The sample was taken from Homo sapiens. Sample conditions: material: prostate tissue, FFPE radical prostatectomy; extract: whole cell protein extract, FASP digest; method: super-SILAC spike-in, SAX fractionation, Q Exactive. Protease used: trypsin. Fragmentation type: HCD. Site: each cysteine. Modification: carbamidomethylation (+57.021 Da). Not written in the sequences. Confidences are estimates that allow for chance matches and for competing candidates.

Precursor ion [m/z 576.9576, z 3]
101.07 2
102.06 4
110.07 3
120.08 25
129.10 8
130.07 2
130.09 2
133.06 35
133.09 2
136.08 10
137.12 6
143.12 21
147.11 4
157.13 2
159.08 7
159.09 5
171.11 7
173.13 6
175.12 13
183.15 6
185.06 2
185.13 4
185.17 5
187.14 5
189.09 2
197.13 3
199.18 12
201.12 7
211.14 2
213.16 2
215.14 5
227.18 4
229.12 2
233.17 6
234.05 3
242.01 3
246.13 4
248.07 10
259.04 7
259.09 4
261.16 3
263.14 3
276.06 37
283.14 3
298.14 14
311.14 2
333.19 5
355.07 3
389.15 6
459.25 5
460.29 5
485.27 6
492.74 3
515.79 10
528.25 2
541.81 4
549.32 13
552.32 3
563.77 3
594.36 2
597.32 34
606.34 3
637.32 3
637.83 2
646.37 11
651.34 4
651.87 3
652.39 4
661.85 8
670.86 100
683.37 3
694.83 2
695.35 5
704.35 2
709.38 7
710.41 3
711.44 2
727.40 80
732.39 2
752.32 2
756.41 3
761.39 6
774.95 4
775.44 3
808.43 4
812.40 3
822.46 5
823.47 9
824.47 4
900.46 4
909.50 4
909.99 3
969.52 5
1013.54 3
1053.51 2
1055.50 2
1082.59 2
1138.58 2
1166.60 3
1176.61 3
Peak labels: 670.86 = y10++, 727.40 = y11++, 276.06 = b2+, 597.32 = y9++, 120.08 = Imm-F, 175.12 = y1+, 646.37 = y5+, 248.07 = a2+, 136.08 = Imm-Y, 515.79 = y8++, 661.85 = y10-H2O++, 485.27 = y11+++, 233.17 = int(LF-CO), 761.39 = y6+, 389.15 = b3+, 459.25 = y7++, 159.09 = Imm-W, 460.29 = y4+, 185.13 = int(AL), 900.46 = y7-NH3+, 261.16 = int(LF), 1176.61 = y9-NH3+, 283.14 = int(FY-CO), 1013.54 = y8-NH3+, 157.13 = int(AL-CO), 311.14 = int(FY)
Candidate: DCLFYLRDWTALR, 99%
Mods: only the fixed ones
Chemical formula: C79H117N21O21S
Mass error: +3.2 ppm
Intensity explained: 53%
Bonds covered: 9 of 12
Protein: E3 ubiquitin-protein ligase RNF31 (RNF31, Q96EP0)
Taxon: Homo sapiens
Residues the ladder does not order: D1-C2, T10-L12